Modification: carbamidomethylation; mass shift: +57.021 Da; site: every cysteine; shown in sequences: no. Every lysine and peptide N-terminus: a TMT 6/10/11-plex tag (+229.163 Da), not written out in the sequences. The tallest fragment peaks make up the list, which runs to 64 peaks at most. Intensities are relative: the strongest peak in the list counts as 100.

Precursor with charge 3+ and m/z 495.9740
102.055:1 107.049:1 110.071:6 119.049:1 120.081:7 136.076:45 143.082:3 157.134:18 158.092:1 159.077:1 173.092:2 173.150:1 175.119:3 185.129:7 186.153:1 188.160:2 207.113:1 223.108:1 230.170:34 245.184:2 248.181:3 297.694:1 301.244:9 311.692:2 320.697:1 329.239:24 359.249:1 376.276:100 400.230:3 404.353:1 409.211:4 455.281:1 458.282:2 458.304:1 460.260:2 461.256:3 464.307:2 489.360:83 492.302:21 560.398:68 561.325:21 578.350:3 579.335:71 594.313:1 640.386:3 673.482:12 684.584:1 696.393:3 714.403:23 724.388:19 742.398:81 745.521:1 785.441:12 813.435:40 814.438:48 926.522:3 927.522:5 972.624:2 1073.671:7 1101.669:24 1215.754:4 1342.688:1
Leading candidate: VYSYALALK
Estimated confidence: very strong
Also possible: nothing close
PTMs: only the fixed ones
Bonds covered: 8 of 8
Protein match: ADP-sugar pyrophosphatase (NUDT5, Q9UKK9)
Position in protein: 197-205
Protein's organism: Homo sapiens
Order not shown by the fragments: none
Marked peaks:
imm Y	136.076
internal AL-CO	157.134
internal AL	185.129
cleaved tag	230.170
y2 2+	245.184
a1	301.244
b1	329.239
y1-NH3	359.249
y1	376.276
a2	464.307
y2	489.360
b2	492.302
y3	560.398
b3-H2O	561.325
b3	579.335
y4	673.482
a4	714.403
b4-H2O	724.388
b4	742.398
a5	785.441
b5	813.435
b6	926.522

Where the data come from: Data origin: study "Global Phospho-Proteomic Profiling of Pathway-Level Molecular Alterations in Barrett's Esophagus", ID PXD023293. Biological source: Homo sapiens. The sample: material: esophageal biopsy; multiplexed: Barrett's esophagus, paired adjacent normal and non-Barrett's control biopsies. Enzymatic digestion was performed using trypsin. Instrument = Q Exactive HF-X. Fragment peaks have been charge-reduced to 1+ wherever their charge could be determined.